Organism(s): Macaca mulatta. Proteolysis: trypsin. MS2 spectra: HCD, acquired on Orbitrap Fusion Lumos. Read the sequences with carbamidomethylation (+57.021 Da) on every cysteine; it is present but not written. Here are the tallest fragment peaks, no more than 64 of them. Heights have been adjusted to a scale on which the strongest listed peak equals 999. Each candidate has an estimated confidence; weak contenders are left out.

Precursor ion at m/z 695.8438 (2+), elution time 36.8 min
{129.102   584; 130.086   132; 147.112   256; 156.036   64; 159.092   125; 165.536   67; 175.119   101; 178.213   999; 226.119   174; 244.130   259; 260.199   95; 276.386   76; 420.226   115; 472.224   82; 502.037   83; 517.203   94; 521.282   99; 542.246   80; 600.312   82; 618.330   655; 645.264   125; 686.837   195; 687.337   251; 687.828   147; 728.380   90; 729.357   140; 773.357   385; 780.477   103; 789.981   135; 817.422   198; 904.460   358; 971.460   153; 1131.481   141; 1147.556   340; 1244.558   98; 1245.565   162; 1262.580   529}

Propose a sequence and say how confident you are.
KN(+0.98)GWSAQPTCIK
Estimated probability: 0.99
Other possibilities: none in contention

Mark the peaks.
147.112: y1; 260.199: y2; 420.226: y3; 521.282: y4; 618.330: y5; 817.422: y7; 904.460: y8; 1147.556: y10; 1262.580: y11; 244.130: b2; 773.357: b7; 971.460: b9; 1131.481: b10; 1244.558: b11; 129.102: y1-H2O; 130.086: y1-NH3; 600.312: y5-H2O; 728.380: y6-H2O; 729.357: y6-NH3; 1245.565: y11-NH3; 226.119: b2-H2O; 686.837: prec-H2O++; 687.337: prec-NH3++; 472.224: int PTCI; 159.092: imm. W

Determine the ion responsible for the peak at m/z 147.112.
The ion at m/z 147.112 is y1, corresponding to the last residue (K), charge 1+.